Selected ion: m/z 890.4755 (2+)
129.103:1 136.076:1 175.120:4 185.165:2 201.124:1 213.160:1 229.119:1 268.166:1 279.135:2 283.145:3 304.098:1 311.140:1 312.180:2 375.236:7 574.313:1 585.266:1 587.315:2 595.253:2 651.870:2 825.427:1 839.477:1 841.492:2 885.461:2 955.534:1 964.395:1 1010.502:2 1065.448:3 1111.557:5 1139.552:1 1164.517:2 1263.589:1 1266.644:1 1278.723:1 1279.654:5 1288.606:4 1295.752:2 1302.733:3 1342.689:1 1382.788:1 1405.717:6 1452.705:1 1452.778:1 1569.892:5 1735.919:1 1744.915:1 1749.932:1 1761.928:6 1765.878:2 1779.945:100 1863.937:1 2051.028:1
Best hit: FYSSPTQIIRPDLSR [90%]
Share of listed intensity explained: 63%
Bond coverage: 6 of 14
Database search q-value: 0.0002
From protein: Probable allantoicase (alc, A0ABY3Z750)
Protein positions: 241-255
Annotated peaks:
129.103 1 none
136.076 1 Y immonium
175.120 4 y1
185.165 2 none
201.124 1 none
213.160 1 none
229.119 1 none
268.166 1 none
279.135 2 none
283.145 3 a2
304.098 1 none
311.140 1 b2
312.180 2 none
375.236 7 y3
574.313 1 none
585.266 1 none
587.315 2 y5
595.253 2 none
651.870 2 none
825.427 1 none
839.477 1 y7-NH3
841.492 2 none
885.461 2 none
955.534 1 none
964.395 1 none
1010.502 2 none
1065.448 3 none
1111.557 5 none
1139.552 1 none
1164.517 2 none
1263.589 1 none
1266.644 1 none
1278.723 1 y11-NH3
1279.654 5 none
1288.606 4 none
1295.752 2 y11
1302.733 3 none
1342.689 1 none
1382.788 1 y12
1405.717 6 b12
1452.705 1 none
1452.778 1 y13-NH3
1569.892 5 none
1735.919 1 none
1744.915 1 none
1749.932 1 none
1761.928 6 none
1765.878 2 none
1779.945 100 prec
1863.937 1 none
2051.028 1 none

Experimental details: The analysed material came from Streptomyces rimosus subsp. rimosus. Conditions of this sample: material: cells. The digestion used trypsin. The mass spectrometer used for acquisition was Q Exactive HF. Fragments with a clear isotope pattern were recalculated as singly charged ions.